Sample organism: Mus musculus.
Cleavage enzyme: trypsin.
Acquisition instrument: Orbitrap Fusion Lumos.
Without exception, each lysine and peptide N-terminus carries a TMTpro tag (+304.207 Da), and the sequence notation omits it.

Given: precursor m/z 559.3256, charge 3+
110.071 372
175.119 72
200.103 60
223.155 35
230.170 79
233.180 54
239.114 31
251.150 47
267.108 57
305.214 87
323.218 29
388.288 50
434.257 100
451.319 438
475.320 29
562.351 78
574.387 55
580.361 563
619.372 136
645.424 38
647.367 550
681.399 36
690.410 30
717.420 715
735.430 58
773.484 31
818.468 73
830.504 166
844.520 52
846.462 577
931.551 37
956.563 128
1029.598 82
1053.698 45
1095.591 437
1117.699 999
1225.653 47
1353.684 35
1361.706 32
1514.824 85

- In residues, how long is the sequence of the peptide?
  A total of 9 residues.

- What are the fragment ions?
  110.071 is immonium H, 200.103 is int AQ, 223.155 is int LH-CO, 239.114 is int HE-CO, 251.150 is int LH, 267.108 is int HE, 305.214 is intact tag, 434.257 is b1+, 451.319 is y1+, 562.351 is y2-H2O+, 580.361 is y2+, 619.372 is a3+, 647.367 is b3+, 717.420 is y3+, 818.468 is a5+, 830.504 is y4+, 846.462 is b5+, 1029.598 is y6+, 1225.653 is b8+

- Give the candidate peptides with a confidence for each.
  1. ENVAQLHEK	almost certain